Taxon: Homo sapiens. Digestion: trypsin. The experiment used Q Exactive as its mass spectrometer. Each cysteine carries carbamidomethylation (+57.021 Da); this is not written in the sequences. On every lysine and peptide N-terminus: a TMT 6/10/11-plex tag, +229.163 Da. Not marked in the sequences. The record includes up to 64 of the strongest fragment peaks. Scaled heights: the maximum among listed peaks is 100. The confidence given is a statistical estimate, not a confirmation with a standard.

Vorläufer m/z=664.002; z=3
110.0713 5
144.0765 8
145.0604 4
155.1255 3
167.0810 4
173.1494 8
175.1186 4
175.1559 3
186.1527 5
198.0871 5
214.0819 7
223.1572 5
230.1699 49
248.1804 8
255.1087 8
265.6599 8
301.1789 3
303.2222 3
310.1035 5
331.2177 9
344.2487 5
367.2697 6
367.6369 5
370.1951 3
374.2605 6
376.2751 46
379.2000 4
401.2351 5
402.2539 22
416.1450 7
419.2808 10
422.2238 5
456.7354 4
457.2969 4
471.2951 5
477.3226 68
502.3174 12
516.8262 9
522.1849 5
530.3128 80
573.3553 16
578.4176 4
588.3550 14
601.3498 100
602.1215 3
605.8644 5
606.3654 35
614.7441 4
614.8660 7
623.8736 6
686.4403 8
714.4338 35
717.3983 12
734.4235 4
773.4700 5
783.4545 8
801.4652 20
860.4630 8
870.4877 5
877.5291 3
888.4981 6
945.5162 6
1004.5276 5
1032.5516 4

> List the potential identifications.
TAQALSSGSGS(ph)QETK
ID confidence: 90%
Other contenders: TAQALSSGS(ph)GSQETK (10%)

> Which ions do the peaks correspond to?
m/z 376.28: y1
m/z 477.32: y2
m/z 606.37: y3
m/z 734.42: y4
m/z 331.22: b1
m/z 402.25: b2
m/z 530.31: b3
m/z 601.35: b4
m/z 714.43: b5
m/z 801.47: b6
m/z 888.50: b7
m/z 945.52: b8
m/z 1032.55: b9
m/z 588.36: y3-H2O
m/z 717.40: y4-NH3
m/z 860.46: y6-H3PO4
m/z 1004.53: y8-H3PO4
m/z 783.45: b6-H2O
m/z 870.49: b7-H2O
m/z 303.22: a1
m/z 374.26: a2
m/z 502.32: a3
m/z 573.36: a4
m/z 686.44: a5
m/z 773.47: a6
m/z 145.06: int SG
m/z 230.17: tag ion

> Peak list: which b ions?
b1, b2, b3, b4, b5, b6, b7, b8 and b9.

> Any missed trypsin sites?
No missed cleavages.